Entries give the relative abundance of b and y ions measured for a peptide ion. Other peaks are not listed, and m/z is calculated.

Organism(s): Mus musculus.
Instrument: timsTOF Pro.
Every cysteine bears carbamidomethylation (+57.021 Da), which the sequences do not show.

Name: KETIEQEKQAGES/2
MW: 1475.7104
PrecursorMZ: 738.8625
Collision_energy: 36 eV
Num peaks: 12
359.19 50 b3
363.15 37 y4
472.28 45 b4
491.21 47 y5
601.32 85 b5
619.30 52 y6
729.38 50 b6
748.35 52 y7
858.42 36 b7
876.41 100 y8
986.52 45 b8
1005.45 52 y9

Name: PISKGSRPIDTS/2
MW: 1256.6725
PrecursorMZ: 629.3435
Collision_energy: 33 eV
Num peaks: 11
298.18 13 b3
426.27 59 b4
483.29 30 b5
532.26 46 y5
726.43 14 b7
775.39 6 y7
832.42 100 y8
936.56 36 b9
960.51 77 y9
1047.54 49 y10
1051.59 26 b10

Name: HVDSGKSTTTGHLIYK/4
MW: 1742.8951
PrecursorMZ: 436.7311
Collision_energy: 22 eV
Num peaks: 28
310.18 72 y2
312.66 30 b6++
337.21 42 y5++
352.16 35 b3
356.17 31 b7++
416.24 31 y7++
423.26 15 y3
439.19 34 b4
457.22 15 b9++
466.76 32 y8++
496.22 45 b5
507.75 43 b10++
517.29 49 y9++
536.26 46 b11++
536.34 100 y4
560.80 32 y10++
604.79 53 b12++
624.31 23 b6
661.33 53 b13++
673.40 32 y5
696.88 34 y13++
711.34 39 b7
717.87 25 b14++
730.42 37 y6
754.39 14 y14++
831.47 28 y7
932.52 19 y8
1071.51 17 b11

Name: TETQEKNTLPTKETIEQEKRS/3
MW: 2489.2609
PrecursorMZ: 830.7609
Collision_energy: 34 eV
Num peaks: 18
332.15 48 b3
466.72 100 b8++
495.76 87 y8++
647.35 66 y5
717.34 45 b6
723.38 56 y12++
750.88 76 b13++
776.39 45 y6
801.40 81 b14++
830.45 46 y14++
831.38 98 b7
857.95 57 b15++
932.43 46 b8
951.52 48 y16++
990.52 23 y8
1016.04 72 y17++
1051.02 43 b18++
1080.07 67 y18++

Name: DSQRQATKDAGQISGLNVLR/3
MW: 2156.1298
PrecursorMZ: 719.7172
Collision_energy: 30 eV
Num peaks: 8
487.23 43 b4
501.31 53 y4
614.40 57 y5
700.35 100 b13++
758.45 54 y7
871.54 47 y8
915.46 8 b8
999.59 32 y9

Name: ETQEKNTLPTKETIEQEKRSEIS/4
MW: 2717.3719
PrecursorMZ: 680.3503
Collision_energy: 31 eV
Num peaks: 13
472.74 100 b8++
616.29 64 b5
700.36 57 b12++
719.40 49 y6
724.86 94 y12++
788.91 40 y13++
831.38 67 b7
839.44 68 y14++
848.45 50 y7
887.96 51 y15++
976.51 12 y8
1041.52 85 b9
1052.05 68 y18++

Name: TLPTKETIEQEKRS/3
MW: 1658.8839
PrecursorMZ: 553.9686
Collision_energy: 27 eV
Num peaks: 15
390.25 12 y3
519.29 9 y4
560.29 11 y9++
571.31 15 b10++
624.33 11 y10++
647.35 10 y5
670.38 9 b6
674.86 26 y11++
723.38 100 y12++
771.42 8 b7
776.39 18 y6
884.51 2 b8
889.47 6 y7
990.52 7 y8
1013.55 8 b9

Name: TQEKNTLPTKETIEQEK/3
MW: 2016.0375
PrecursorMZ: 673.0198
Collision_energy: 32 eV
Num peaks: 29
351.67 53 b6++
359.16 45 b3
404.21 60 y3
408.22 32 b7++
487.25 14 b4
502.77 45 y8++
533.26 100 y4
553.29 33 y9++
571.31 67 b10++
601.29 60 b5
601.82 61 y10++
635.84 48 b11++
646.34 31 y5
658.36 29 y11++
686.36 41 b12++
702.34 99 b6
742.90 38 b13++
747.39 37 y6
765.90 22 y13++
807.42 54 b14++
815.43 30 b7
829.95 57 y14++
876.43 80 y7
894.47 80 y15++
912.48 25 b8
935.97 25 b16++
958.50 7 y16++
1004.53 36 y8
1013.53 37 b9

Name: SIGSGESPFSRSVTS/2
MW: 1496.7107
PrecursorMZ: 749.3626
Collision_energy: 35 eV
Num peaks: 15
306.17 55 y3
345.18 26 b4
393.20 18 y4
402.20 64 b5
531.24 54 b6
549.30 77 y5
618.27 42 b7
636.33 43 y6
715.33 43 b8
783.40 77 y7
862.39 37 b9
880.45 100 y8
949.43 28 b10
967.48 57 y9
1096.53 24 y10

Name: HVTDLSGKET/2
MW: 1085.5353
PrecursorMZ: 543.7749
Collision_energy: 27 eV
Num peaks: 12
377.20 36 y3
434.22 93 y4
453.21 72 b4
521.26 45 y5
566.29 82 b5
634.34 67 y6
653.33 62 b6
710.35 39 b7
749.37 50 y7
838.44 82 b8
850.42 100 y8
949.48 19 y9

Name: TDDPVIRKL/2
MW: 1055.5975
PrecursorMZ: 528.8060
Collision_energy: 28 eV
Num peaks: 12
332.11 29 b3
416.30 37 y3
429.16 24 b4
528.23 8 b5
529.38 29 y4
628.45 47 y5
641.31 5 b6
725.50 100 y6
797.42 58 b7
840.53 48 y7
925.51 14 b8
955.56 14 y8

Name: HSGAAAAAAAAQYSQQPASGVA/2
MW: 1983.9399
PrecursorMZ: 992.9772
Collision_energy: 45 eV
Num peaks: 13
424.19 26 b5
495.23 32 b6
501.27 97 y6
566.27 64 b7
629.33 71 y7
637.31 86 b8
708.34 100 b9
757.38 41 y8
779.38 81 b10
844.42 88 y9
850.42 56 b11
978.48 88 b12
1007.48 15 y10

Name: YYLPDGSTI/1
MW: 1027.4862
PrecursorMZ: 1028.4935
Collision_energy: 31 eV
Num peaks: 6
537.27 61 b4
589.28 100 y6
652.30 26 b5
702.37 57 y7
709.32 43 b6
796.35 43 b7

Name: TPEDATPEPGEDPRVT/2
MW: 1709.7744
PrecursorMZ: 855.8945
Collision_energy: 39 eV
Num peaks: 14
328.15 67 b3
443.18 93 b4
472.29 78 y4
514.21 62 b5
587.31 92 y5
615.26 90 b6
712.31 37 b7
716.36 43 y6
773.38 13 y7
841.36 69 b8
870.43 85 y8
995.43 64 b10
999.47 100 y9
1096.53 76 y10